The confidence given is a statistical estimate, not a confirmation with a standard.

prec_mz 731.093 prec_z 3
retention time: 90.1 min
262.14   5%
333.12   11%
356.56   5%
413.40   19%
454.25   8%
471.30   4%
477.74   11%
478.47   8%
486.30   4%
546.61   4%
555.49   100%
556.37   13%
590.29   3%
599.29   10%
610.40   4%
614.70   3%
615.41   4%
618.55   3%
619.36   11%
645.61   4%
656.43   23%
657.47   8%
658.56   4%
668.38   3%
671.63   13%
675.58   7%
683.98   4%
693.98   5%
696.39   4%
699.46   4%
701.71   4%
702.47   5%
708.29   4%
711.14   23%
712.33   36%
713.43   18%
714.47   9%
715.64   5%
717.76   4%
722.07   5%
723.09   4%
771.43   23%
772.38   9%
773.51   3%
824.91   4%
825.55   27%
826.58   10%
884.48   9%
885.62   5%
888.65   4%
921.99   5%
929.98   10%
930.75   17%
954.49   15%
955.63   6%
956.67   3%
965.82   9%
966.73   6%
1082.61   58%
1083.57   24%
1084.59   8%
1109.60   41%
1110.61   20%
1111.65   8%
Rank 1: [TMT6plex]-LQQLLEQPQLDPLIASR - confident, 99%
Modifications: a TMT 6/10/11-plex tag on the N-terminus | Formula: C95[13C]4H168N25[15N]O29 | Monoisotopic mass: 2190.2575 Da | Cleavages seen: 12 of 16 | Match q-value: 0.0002 | Neutral mass: 2190.257 Da | Order not shown by the fragments: L1-Q2, P12-I14, S16-R17
Annotation:
262.14  y(2)
333.12  y(3)
413.40  b(5)(2+)
454.25  b(2)-NH3
471.30  b(2)
477.74  b(6)(2+)
555.49  y(10)(2+)
590.29  b(8)(2+)
599.29  b(3)
619.36  y(11)(2+)
656.43  y(6)
657.47  y(6) 13C
683.98  y(12)(2+)
711.14  b(10)(2+)
712.33  b(4)
713.43  b(4) 13C
771.43  y(7)
772.38  y(7) 13C
825.55  b(5)
826.58  b(5) 13C
884.48  y(8)
885.62  y(8) 13C
929.98  b(14)(2+)
954.49  b(6)
955.63  b(6) 13C
965.82  b(15)(2+)
1082.61  b(7)
1083.57  b(7) 13C
1109.60  y(10)
1110.61  y(10) 13C

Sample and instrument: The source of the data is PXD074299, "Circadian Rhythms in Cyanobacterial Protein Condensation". The sample analysed here came from Synechococcus elongatus PCC 7942 = FACHB-805. Conditions of this sample: strain: PCC 7942; time: dawn; extract: soluble supernatant fraction. Enzyme used for proteolysis: trypsin. Run on Orbitrap Fusion Lumos, fragmented with CID. Fragment masses are of low resolution, good to about 0.5 m/z.